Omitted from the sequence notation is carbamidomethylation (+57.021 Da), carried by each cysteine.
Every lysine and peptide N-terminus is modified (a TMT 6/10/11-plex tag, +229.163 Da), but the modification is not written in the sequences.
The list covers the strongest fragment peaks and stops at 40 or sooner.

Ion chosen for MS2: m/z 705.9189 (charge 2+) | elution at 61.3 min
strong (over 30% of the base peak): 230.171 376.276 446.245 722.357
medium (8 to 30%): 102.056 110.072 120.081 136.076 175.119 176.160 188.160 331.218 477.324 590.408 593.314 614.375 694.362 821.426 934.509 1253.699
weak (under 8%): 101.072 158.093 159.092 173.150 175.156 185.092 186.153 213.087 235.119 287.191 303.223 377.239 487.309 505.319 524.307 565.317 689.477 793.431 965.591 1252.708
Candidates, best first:
1. TDFEVLTK (confidence 0.99)
Modified residues: only the fixed ones
Calculated mass: 1409.8172 Da
Precursor error: +4.3 ppm
Intensity explained: 69%
Cleavages seen: 7 of 7
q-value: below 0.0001
Protein match: Dual specificity mitogen-activated protein kinase kinase 7 (Map2k7, Q8CE90)
Protein positions: 343-350
Protein's organism: Mus musculus
Order not fixed by the main ion series: none
Labelled peaks: 102.056 = immonium E, 120.081 = immonium F, 230.171 = cleaved tag, 303.223 = a1, 331.218 = b1, 376.276 = y1, 446.245 = b2, 477.324 = y2, 565.317 = a3, 590.408 = y3, 593.314 = b3, 689.477 = y4, 694.362 = a4, 722.357 = b4, 793.431 = a5, 821.426 = b5, 934.509 = b6, 965.591 = y6

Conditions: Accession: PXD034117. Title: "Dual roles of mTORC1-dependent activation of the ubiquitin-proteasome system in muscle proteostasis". Sample species: Mus musculus. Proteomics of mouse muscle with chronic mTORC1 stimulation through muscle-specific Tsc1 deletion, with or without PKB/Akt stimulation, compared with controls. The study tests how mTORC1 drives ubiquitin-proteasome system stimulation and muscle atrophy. Experimental condition: material: skeletal muscle. The digesting enzyme was trypsin. Instrument: Q Exactive HF.